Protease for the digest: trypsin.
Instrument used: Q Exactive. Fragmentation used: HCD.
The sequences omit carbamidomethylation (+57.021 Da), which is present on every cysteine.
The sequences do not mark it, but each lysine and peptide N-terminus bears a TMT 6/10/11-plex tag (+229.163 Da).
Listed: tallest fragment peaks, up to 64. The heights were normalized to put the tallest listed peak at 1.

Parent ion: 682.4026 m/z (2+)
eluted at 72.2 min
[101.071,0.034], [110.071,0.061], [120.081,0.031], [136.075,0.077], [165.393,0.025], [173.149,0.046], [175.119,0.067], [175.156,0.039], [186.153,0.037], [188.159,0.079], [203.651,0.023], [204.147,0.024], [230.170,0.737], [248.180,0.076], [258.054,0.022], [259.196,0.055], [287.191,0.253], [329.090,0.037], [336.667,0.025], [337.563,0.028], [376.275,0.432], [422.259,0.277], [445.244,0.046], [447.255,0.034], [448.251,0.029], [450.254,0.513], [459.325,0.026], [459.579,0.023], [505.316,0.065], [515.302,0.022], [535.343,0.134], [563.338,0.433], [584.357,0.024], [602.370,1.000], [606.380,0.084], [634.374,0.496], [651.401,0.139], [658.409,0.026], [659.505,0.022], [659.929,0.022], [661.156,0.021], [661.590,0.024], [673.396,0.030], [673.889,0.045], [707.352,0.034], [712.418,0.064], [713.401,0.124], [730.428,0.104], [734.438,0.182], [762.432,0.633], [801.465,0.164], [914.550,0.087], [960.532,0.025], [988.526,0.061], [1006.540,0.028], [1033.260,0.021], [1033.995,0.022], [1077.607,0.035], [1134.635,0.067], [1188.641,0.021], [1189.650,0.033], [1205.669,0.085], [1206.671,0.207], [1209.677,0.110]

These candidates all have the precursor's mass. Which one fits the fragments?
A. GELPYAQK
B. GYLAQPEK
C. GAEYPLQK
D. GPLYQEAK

Answer: B
Matched ions (b and y): 4 for A, 13 for B, 4 for C and 4 for D.

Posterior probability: 0.99
Assigned peaks:
602.370	y3+
230.170	cleaved tag
762.432	b5+
450.254	b2+
634.374	b4+
563.338	b3+
376.275	y1+
422.259	a2+
287.191	b1+
734.438	a5+
801.465	y5+
535.343	a3+
713.401	y4-NH3+
730.428	y4+
914.550	y6+
606.380	a4+
136.075	Y immonium
505.316	y2+
712.418	y4-H2O+
988.526	b7+
259.196	a1+
673.889	parent-NH3++
1077.607	y7+
101.071	Q immonium
673.396	parent-H2O++
960.532	a7+
584.357	y3-H2O+